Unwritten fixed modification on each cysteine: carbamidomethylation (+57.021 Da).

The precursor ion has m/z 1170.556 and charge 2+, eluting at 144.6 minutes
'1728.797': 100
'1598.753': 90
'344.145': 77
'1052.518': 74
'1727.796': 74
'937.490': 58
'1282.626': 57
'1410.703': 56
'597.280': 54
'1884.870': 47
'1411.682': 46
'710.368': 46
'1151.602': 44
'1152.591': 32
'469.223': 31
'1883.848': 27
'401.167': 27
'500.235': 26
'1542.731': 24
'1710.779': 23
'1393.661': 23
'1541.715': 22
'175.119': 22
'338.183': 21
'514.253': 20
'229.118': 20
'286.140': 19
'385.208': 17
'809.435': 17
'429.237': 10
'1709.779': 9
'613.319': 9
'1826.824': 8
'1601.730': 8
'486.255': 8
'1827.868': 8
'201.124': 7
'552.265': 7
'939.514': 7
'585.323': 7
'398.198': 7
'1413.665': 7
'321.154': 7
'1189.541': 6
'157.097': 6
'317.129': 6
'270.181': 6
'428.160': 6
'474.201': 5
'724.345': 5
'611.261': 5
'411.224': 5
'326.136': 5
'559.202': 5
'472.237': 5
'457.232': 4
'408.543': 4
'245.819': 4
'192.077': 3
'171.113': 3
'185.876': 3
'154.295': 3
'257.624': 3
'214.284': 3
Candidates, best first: {"LDDIGVEGMQMVDQVIQMYR": 0.99}
Modified residues: none
Formula: C99H162N26O33S3
Calculated monoisotopic mass: 2339.0960 Da
Bonds covered: 18 of 19
From protein: Probable transaldolase (tal, Q6MRM6)
Protein positions: 133-152
Annotated peaks: int. GV 157.097, int. IG 171.113, y1 175.119, a2 201.124, b2 229.118, int. IGV 270.181, int. DIG 286.140, int. GMQ 317.129, y2-NH3 321.154, b3-H2O 326.136, y2 338.183, b3 344.145, int. DIGV 385.208, int. DDIG 401.167, a4 429.237, b4 457.232, y3 469.223, int. QMVD 474.201, a5 486.255, b5 514.253, a6 585.323, y4 597.280, b6 613.319, y5 710.368, b7-H2O 724.345, y6 809.435, y7 937.490, y8 1052.518, y9 1151.602, b11 1189.541, y10 1282.626, y11-NH3 1393.661, y11 1410.703, y12 1541.715, y12 M+1 1542.731, y13 1598.753, y14-H2O 1709.779, y14-NH3 1710.779, y14 1727.796, y14 M+1 1728.797

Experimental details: Sample details: organism: Bdellovibrio bacteriovorus; material: cells; extract: whole cell extract; method: Q Exactive, HCD, 120 min gradient. Proteins were proteolysed with trypsin. Note that fragmentation was by HCD.